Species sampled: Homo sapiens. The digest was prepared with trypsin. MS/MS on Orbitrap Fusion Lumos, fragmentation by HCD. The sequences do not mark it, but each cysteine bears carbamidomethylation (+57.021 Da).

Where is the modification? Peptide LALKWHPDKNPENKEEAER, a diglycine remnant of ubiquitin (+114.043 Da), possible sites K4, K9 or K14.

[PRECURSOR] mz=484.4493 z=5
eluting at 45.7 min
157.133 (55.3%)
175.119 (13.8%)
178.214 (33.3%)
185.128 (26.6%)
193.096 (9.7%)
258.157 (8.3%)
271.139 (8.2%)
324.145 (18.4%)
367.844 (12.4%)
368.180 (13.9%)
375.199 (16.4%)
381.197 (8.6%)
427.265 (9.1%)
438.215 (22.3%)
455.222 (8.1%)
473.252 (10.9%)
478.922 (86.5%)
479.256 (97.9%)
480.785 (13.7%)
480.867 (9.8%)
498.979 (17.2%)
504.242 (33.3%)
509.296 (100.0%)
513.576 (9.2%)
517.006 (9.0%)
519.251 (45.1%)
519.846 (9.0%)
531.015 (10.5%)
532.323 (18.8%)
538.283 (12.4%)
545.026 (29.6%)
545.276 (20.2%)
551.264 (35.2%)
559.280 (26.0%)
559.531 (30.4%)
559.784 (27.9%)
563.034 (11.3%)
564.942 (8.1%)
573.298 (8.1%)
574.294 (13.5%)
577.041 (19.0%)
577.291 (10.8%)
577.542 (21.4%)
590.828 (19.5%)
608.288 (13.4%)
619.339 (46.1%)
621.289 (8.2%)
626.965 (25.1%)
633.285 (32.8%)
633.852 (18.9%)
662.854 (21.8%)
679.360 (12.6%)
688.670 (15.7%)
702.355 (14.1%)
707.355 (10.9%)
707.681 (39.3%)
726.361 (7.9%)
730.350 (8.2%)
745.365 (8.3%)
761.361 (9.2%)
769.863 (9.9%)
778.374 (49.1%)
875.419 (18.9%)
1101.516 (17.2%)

The residue carrying it is K4: LALK(+114.04)WHPDKNPENKEEAER. K4 accounts for y13+++ at 519.251, y15+++ at 626.965 and y13++ at 778.374, which K9 cannot do. Ion(s) y13+++ at 519.251, y9++ at 551.264 and y13++ at 778.374: match for K4, no match for K14.

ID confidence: confident
Ion assignments:
a2	157.133
y1	175.119
b2	185.128
y9+++	367.844
y9+++ isotope	368.180
y3	375.199
y6++	381.197
int ALK(+114.04)	427.265
y7++	438.215
int PDKN	455.222
y4	504.242
y13+++	519.251
b8++	538.283
y9++	551.264
y14+++	564.942
y10++	608.288
y15+++	626.965
y5	633.285
y16+++	707.681
y17+++	745.365
y13-NH3++	769.863
y13++	778.374
y7	875.419
y9	1101.516